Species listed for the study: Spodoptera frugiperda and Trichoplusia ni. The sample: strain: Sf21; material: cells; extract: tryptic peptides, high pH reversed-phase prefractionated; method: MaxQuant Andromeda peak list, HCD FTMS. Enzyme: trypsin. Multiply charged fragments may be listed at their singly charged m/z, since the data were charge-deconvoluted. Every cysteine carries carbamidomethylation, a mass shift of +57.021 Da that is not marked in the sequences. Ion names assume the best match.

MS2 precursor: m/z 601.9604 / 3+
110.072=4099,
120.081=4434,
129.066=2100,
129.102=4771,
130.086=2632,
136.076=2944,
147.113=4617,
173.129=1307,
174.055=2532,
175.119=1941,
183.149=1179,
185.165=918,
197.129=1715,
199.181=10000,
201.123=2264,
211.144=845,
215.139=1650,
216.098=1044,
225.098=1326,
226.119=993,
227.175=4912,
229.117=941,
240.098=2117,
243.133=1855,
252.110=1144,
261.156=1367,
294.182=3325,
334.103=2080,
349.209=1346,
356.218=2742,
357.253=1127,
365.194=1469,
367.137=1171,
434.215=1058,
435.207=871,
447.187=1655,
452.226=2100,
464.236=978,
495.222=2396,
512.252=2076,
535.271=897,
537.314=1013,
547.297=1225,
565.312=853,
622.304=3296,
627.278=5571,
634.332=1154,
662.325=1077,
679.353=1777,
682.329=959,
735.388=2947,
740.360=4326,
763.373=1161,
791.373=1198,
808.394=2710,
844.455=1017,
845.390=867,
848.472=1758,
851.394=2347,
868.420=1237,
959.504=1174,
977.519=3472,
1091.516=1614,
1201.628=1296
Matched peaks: 110.072 Imm-H, 120.081 Imm-F, 129.102 y1-H2O, 130.086 y1-NH3, 147.113 y1, 294.182 y2, 365.194 b3, 434.215 b4-H2O, 447.187 int(IDW[Dioxidation]), 452.226 b4, 495.222 y3-NH3, 512.252 y3, 537.314 a5, 547.297 b5-H2O, 565.312 b5, 627.278 y4, 662.325 b6-NH3, 679.353 b6, 740.360 y5, 791.373 b7-NH3, 808.394 b7, 851.394 y6-NH3, 868.420 y6
What it could be: {"LNHSLNEQQIDW[Dioxidation]FK": "90%"}
Formula: C80H118N22O26
Monoisotopic mass: 1802.8588 Da
Precursor mass error: +0.3 ppm
Cleavages seen: 11 of 13
Source protein: Aconitate hydratase, mitochondrial (LOC118264042, A0A9R0CX38)
Protein positions: 760-773
Measured neutral mass: 1802.859 Da